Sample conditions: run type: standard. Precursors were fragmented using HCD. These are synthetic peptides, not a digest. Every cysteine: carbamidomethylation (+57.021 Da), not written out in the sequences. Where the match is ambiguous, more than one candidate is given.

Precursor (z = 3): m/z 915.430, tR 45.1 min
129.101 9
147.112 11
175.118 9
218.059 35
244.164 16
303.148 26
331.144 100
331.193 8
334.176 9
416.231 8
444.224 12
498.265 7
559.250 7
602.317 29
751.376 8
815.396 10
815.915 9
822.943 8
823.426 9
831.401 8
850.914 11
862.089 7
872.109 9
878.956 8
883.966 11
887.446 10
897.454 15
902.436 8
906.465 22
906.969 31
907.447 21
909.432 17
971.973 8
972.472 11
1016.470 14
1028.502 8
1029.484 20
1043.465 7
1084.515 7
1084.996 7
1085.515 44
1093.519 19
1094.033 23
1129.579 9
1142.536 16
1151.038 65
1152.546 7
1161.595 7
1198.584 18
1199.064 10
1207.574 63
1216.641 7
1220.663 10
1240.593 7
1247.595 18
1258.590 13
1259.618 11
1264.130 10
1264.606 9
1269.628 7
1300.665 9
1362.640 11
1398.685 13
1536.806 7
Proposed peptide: CGIIDQDELAEEIELNHESFASPK - high
Calculated monoisotopic mass: 2743.2647 Da; Share of listed intensity explained: 60%; Backbone bonds with an ion: 17 of 23; Precursor neutral mass: 2743.268 Da
Interpreted peaks: y1-18 (129.101); y1 (147.112); b2 (218.059); y2 (244.164); a3 (303.148); b3 (331.144); y3 (331.193); a4 (416.231); b4 (444.224); b5 (559.250); y14^2 (815.396); y15^2 (850.914); y23^3 (862.089); y8 (902.436); y16^2 (907.447); prec-18^3 (909.432); y17^2 (971.973); y17^2+i (972.472); y9 (1016.470); y18^2 (1029.484); y19-18^2 (1084.515); y19-17^2 (1084.996); y19^2 (1093.519); y10 (1129.579); y20-17^2 (1142.536); y20^2 (1151.038); y21-18^2 (1198.584); y21-17^2 (1199.064); y21^2 (1207.574); y11-18 (1240.593); y11 (1258.590); y22^2 (1264.130)